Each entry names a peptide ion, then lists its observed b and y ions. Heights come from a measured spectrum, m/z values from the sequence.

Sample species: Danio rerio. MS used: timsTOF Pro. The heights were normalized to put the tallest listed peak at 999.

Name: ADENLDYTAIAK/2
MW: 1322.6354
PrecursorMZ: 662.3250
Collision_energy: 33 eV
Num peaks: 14
316.114 517 b3
331.234 470 y3
402.271 388 y4
430.157 940 b4
503.319 329 y5
543.241 411 b5
658.268 482 b6
666.382 635 y6
781.409 999 y7
821.331 235 b7
894.493 470 y8
1008.536 153 y9
1137.579 329 y10
1252.606 176 y11

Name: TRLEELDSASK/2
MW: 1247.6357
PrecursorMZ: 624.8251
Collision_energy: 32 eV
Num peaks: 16
234.145 243 y2
305.182 282 y3
371.240 96 b3
392.214 781 y4
500.283 301 b4
507.241 256 y5
620.325 391 y6
629.325 608 b5
742.409 83 b6
749.368 295 y7
857.436 999 b7
878.410 224 y8
944.468 237 b8
991.494 480 y9
1015.505 218 b9
1102.537 340 b10

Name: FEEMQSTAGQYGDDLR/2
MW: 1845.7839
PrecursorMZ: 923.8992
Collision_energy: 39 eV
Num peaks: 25
277.118 999 b2
288.203 846 y2
403.230 380 y3
406.161 501 b3
518.257 132 y4
537.201 768 b4
575.278 928 y5
665.260 68 b5
738.342 839 y6
752.292 380 b6
853.340 32 b7
866.400 249 y7
923.422 238 y8
924.377 220 b8
981.398 185 b9
994.459 963 y9
1095.506 754 y10
1109.457 181 b10
1182.539 156 y11
1272.520 135 b11
1310.597 89 y12
1329.542 164 b12
1441.638 139 y13
1444.568 75 b13
1570.680 75 y14

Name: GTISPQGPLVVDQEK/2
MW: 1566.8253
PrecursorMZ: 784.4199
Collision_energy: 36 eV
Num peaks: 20
272.160 157 b3
276.155 82 y2
359.193 850 b4
404.214 291 y3
456.245 75 b5
519.241 425 y4
584.304 276 b6
618.309 999 y5
641.325 395 b7
717.378 231 y6
830.462 261 y7
851.462 142 b9
927.515 350 y8
950.531 82 b10
984.536 179 y9
1049.599 253 b11
1112.595 171 y10
1164.626 157 b12
1209.647 455 y11
1296.679 134 y12

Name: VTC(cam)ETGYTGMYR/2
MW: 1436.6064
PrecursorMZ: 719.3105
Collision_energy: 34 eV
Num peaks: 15
338.182 679 y2
361.154 463 b3
469.223 587 y3
490.197 196 b4
526.244 999 y4
591.244 371 b5
627.292 731 y5
648.266 268 b6
790.355 381 y6
811.329 237 b7
847.377 587 y7
912.377 484 b8
948.424 453 y8
1077.467 669 y9
1237.498 93 y10

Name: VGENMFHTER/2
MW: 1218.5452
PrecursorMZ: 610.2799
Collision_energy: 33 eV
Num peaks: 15
286.140 73 b3
304.162 170 y2
400.183 191 b4
405.209 406 y3
531.223 151 b5
542.268 999 y4
678.292 112 b6
689.337 781 y5
815.350 100 b7
820.377 148 y6
916.398 70 b8
934.420 206 y7
1045.441 94 b9
1063.463 70 y8
1120.484 230 y9

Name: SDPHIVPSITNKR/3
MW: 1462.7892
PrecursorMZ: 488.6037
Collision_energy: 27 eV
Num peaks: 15
259.656 473 y4^2+
316.198 158 y5^2+
408.240 879 y7^2+
417.257 278 y3
437.178 856 b4
514.317 315 y9^2+
518.305 999 y4
550.262 353 b5
631.372 68 y11^2+
631.389 165 y5
649.330 436 b6
718.421 346 y6
815.473 68 y7
833.415 75 b8
1027.626 75 y9

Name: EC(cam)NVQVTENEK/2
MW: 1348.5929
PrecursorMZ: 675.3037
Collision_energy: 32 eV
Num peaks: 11
290.081 726 b2
390.198 348 y3
404.123 999 b3
503.192 409 b4
519.241 787 y4
620.289 484 y5
631.250 575 b5
719.357 575 y6
847.416 348 y7
946.484 136 y8
1060.527 681 y9

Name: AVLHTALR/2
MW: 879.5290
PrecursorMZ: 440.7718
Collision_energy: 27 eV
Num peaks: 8
288.203 82 y2
359.240 177 y3
421.256 104 b4
460.288 999 y4
522.303 38 b5
597.347 881 y5
706.425 32 b7
710.431 376 y6

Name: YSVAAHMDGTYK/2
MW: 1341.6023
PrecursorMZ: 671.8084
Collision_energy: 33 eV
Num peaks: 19
251.103 155 b2
310.176 428 y2
350.171 348 b3
411.224 254 y3
421.208 149 b4
468.245 304 y4
492.245 180 b5
583.272 267 y5
629.304 230 b6
714.313 403 y6
760.345 341 b7
851.372 999 y7
875.372 136 b8
922.409 534 y8
932.393 62 b9
993.446 93 y9
1033.441 174 b10
1092.514 223 y10
1179.546 74 y11

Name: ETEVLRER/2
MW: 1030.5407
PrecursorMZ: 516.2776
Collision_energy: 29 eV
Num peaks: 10
231.098 605 b2
304.162 619 y2
360.140 464 b3
459.209 999 b4
573.347 647 y4
672.415 732 y5
728.394 520 b6
801.458 591 y6
857.436 929 b7
902.505 577 y7